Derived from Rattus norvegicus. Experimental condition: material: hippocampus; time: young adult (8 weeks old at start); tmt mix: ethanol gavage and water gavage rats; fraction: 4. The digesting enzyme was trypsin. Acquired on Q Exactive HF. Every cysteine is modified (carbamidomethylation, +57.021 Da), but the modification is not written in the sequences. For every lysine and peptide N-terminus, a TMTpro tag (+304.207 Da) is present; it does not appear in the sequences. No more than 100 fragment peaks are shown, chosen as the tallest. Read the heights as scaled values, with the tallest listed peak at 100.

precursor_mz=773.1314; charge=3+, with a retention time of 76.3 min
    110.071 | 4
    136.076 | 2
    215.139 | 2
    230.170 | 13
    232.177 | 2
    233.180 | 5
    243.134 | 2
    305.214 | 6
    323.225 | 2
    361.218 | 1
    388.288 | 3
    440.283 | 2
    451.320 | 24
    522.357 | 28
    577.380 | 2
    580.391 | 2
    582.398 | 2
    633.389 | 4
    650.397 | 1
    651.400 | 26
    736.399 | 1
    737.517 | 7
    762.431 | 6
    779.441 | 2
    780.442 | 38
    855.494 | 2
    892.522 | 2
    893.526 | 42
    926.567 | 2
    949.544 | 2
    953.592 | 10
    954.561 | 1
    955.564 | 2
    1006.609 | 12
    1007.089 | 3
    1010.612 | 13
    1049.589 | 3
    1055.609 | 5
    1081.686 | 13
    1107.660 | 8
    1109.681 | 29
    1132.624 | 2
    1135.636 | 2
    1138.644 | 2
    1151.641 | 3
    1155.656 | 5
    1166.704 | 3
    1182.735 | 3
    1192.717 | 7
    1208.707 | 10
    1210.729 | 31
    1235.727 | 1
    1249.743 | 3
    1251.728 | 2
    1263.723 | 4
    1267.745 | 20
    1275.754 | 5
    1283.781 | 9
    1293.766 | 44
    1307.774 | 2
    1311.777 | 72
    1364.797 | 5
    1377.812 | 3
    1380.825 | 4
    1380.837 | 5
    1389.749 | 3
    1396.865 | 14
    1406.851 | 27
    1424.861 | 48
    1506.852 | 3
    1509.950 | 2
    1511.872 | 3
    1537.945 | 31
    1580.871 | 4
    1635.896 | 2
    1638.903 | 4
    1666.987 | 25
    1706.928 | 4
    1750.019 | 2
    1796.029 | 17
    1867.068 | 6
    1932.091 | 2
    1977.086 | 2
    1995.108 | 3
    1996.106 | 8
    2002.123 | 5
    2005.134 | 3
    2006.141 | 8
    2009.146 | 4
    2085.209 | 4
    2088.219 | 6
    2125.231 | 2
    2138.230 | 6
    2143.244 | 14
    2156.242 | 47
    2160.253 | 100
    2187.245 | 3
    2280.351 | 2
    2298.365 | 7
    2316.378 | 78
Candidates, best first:
#1 KSEGVTTILEEAK | secure
Mods: only the fixed ones | Precursor error: +0.1 ppm | Bond coverage: 11 of 12 | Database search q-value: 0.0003 | Protein: Protein diaphanous homolog 1 (Diaph1, F1M775) | Protein positions: 1246-1258 | Species: Rattus norvegicus | Measured neutral mass: 2316.372 Da | Order not shown by the fragments: S2-E3
What each peak is: y1 = 451.320, y2 = 522.357, y3 = 651.400, y4 = 780.442, y5 = 893.526, y6 = 1006.609, y7 = 1107.660, y8 = 1208.707, y9 = 1307.774, y10 = 1364.797, y12 = 1580.871, b1 = 737.517, b3 = 953.592, b4 = 1010.612, b5 = 1109.681, b6 = 1210.729, b7 = 1311.777, b8 = 1424.861, b9 = 1537.945, b10 = 1666.987, b11 = 1796.029, b12 = 1867.068, y3-H2O = 633.389, y4-H2O = 762.431, b6-H2O = 1192.717, b7-H2O = 1293.766, b8-H2O = 1406.851, a5 = 1081.686, a6 = 1182.735, a7 = 1283.781, a8 = 1396.865, a9 = 1509.950, int TI = 215.139, int LE = 243.134, cleaved tag = 305.214